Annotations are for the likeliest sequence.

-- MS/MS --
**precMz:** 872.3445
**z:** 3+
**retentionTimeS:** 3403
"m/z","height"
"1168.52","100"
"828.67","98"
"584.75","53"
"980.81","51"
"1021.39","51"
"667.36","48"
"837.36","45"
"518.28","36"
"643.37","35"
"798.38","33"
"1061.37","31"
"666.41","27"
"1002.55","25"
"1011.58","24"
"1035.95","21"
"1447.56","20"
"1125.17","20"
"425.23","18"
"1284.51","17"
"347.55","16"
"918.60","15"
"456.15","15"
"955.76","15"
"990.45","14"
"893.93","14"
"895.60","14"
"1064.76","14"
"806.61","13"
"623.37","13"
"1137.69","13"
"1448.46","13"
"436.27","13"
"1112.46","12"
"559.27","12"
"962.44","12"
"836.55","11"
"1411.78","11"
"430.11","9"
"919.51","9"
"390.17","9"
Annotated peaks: y(3)-H2O 436.27, a(5) 518.28, y(9)²⁺ 584.75, y(10)²⁺ 666.41, y(6) 828.67, y(16)²⁺ 955.76, b(10) 1112.46, y(9) 1168.52, b(12) 1284.51, b(13) 1447.56, b(13) isotope 1448.46
Rank 1: DFSPVC(+57.02)GSDM(+15.99)ATYPNEC(+57.02)TLC(+57.02)M(+15.99)K
Confidence: low
Close rivals: none
Measured neutral mass: 2614.012 Da

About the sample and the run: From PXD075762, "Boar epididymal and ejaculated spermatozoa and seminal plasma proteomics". The sample under study is from Sus scrofa domesticus. Sample details: strain: Pietrain; material: epididymal spermatozoa; health: mature fertile; fraction: gel band 20; extract: SDS extraction, SDS-PAGE in-gel tryptic digest. The proteins were cleaved with trypsin. The spectra come from LTQ Orbitrap Velos, and fragmentation was by CID. Fragments were measured at unit resolution, so match them within 0.5 m/z.